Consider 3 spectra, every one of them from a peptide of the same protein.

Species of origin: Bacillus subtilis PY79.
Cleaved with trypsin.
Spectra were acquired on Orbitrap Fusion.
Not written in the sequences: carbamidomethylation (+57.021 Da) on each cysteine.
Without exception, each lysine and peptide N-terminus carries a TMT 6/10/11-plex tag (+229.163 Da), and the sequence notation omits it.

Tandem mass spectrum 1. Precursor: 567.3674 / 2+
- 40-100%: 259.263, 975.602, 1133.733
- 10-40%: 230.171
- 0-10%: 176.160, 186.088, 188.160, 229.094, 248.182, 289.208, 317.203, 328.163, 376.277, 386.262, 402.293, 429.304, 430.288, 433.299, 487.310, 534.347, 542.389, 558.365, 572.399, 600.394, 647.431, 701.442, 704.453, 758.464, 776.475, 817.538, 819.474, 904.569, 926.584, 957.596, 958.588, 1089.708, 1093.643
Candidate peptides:
* SLGLTGK, 0.99
Identified fragments: 376.277: y(1); 433.299: y(2); 534.347: y(3); 647.431: y(4); 704.453: y(5); 817.538: y(6); 317.203: b(1); 430.288: b(2); 487.310: b(3); 600.394: b(4); 701.442: b(5); 758.464: b(6); 289.208: a(1); 402.293: a(2); 572.399: a(4); 558.365: p-H2O(2+); 1133.733: p; 230.171: tag ion

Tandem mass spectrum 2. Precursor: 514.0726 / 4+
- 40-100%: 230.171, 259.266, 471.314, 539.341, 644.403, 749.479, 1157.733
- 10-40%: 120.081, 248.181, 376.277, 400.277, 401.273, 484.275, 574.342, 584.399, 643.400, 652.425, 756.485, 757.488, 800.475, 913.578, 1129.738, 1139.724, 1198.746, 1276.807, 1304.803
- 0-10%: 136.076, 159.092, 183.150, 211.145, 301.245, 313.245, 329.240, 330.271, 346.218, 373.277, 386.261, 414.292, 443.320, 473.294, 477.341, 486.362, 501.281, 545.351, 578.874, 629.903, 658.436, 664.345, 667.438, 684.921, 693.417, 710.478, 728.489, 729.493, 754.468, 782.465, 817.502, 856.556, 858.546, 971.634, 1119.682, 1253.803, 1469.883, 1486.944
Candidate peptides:
* VAALTDKFPLYK, 0.99
Identified fragments: 376.277: y(1); 539.341: y(2); 652.425: y(3); 749.479: y(4); 1253.803: y(6); 684.921: y(7)(2+); 1469.883: y(8); 329.240: b(1); 400.277: b(2); 471.314: b(3); 584.399: b(4); 800.475: b(6); 1157.733: b(7); 1304.803: b(8); 667.438: b(5)-H2O; 782.465: b(6)-H2O; 1139.724: b(7)-H2O; 301.245: a(1); 443.320: a(3); 1129.738: a(7); 1276.807: a(8); 183.150: int. PL-CO; 211.145: int. PL; 473.294: int. DK; 574.342: int. TDK; 120.081: Imm-F; 136.076: Imm-Y; 230.171: tag ion

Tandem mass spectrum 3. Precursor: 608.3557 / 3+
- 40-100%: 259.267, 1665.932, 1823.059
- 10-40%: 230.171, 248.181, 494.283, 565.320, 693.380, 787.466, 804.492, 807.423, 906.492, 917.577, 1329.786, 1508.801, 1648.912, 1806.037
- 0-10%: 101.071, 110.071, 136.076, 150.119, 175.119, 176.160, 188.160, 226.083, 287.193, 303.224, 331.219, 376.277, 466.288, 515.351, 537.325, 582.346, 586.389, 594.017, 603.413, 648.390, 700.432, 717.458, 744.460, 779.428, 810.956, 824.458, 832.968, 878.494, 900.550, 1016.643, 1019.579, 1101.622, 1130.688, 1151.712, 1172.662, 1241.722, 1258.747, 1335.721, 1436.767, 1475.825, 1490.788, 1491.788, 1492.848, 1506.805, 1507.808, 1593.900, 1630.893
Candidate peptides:
* TYAQNVISNAKR, 0.99
Identified fragments: 175.119: y(1); 603.413: y(3); 717.458: y(4); 804.492: y(5); 917.577: y(6); 1016.643: y(7); 1130.688: y(8); 1258.747: y(9); 1329.786: y(10); 1492.848: y(11); 331.219: b(1); 494.283: b(2); 565.320: b(3); 693.380: b(4); 807.423: b(5); 906.492: b(6); 1019.579: b(7); 515.351: y(2)-NH3; 586.389: y(3)-NH3; 700.432: y(4)-NH3; 787.466: y(5)-NH3; 900.550: y(6)-NH3; 1241.722: y(9)-NH3; 1475.825: y(11)-NH3; 303.224: a(1); 466.288: a(2); 537.325: a(3); 779.428: a(5); 878.494: a(6); 1823.059: p; 101.071: Imm-Q; 136.076: Imm-Y; 230.171: tag ion

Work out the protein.
Serine hydroxymethyltransferase (glyA, P39148).

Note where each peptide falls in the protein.
TYAQNVISNAKR (280-291), SLGLTGK (319-325), VAALTDKFPLYK (400-411).

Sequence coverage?
Together they cover 31 out of 415 residues (7%).